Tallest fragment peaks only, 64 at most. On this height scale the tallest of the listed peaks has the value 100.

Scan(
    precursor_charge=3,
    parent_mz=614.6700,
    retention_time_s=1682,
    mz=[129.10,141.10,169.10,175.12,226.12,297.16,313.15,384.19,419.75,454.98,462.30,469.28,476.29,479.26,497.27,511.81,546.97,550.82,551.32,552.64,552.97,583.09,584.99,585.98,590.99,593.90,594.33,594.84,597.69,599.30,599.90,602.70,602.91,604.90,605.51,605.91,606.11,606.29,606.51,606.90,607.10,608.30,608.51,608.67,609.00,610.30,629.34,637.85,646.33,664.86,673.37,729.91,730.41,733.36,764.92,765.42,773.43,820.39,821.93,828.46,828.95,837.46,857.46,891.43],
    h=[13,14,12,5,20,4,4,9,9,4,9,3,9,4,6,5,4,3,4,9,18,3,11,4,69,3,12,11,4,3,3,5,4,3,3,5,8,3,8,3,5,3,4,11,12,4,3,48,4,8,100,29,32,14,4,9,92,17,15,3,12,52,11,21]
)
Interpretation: APQSLASFLKQ(+0.98)ASSHLR
Assignment confidence: 90%
Not ruled out: none in contention
Formula: C81H132N24O25 | Calculated monoisotopic mass: 1840.9795 Da | Mass error: +4.7 ppm | Cleavages seen: 8 of 16 | Precursor neutral mass: 1840.988 Da | Order taken from the database: F8-L16
Identified fragments:
175.12	y1
594.33	y10^2
637.85	y11^2
673.37	y12^2
729.91	y13^2
773.43	y14^2
837.46	y15^2
590.99	y16^3
169.10	b2
297.16	b3
384.19	b4
497.27	b5
629.34	y11-NH3^2
664.86	y12-NH3^2
764.92	y14-NH3^2
828.46	y15-H2O^2
828.95	y15-NH3^2
479.26	b5-H2O
141.10	a2
469.28	a5
608.67	precursor-H2O^3
609.00	precursor-NH3^3
226.12	PQ internal
313.15	PQS internal
476.29	SFLK internal
730.41	y13^2 13C

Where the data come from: The sample comes from Homo sapiens. Ions fragmented via HCD.